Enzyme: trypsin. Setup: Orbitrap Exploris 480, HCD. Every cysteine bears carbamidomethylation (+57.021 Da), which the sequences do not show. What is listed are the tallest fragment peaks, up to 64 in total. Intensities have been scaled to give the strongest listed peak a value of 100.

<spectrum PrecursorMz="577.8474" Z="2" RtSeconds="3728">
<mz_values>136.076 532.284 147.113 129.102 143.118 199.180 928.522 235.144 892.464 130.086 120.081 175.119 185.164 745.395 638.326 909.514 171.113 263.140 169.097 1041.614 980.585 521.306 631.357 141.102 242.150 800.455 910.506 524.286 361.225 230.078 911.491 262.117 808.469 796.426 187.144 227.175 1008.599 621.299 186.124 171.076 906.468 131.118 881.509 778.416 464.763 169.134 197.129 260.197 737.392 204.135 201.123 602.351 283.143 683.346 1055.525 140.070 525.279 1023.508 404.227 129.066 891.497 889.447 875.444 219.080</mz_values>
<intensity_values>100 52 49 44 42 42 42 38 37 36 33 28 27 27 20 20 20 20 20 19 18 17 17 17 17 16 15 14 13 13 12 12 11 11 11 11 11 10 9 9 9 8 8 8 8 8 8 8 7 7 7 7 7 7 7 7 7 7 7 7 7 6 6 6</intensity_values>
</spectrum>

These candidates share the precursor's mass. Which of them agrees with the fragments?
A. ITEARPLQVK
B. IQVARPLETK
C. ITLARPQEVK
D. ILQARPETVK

Candidate D, ILQARPETVK. Number of matched b and y ions: 5 for A, 5 for B, 5 for C and 9 for D.

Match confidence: firm
Peak annotations:
y1-H2O	129.102
y1-NH3	130.086
y1	147.113
a2	199.180
b2	227.175
y8++	464.763
y9++	521.306
y7	800.455
b7	808.469
b8-H2O	891.497
b8	909.514
y8-H2O	910.506
y8-NH3	911.491
y8	928.522
y9	1041.614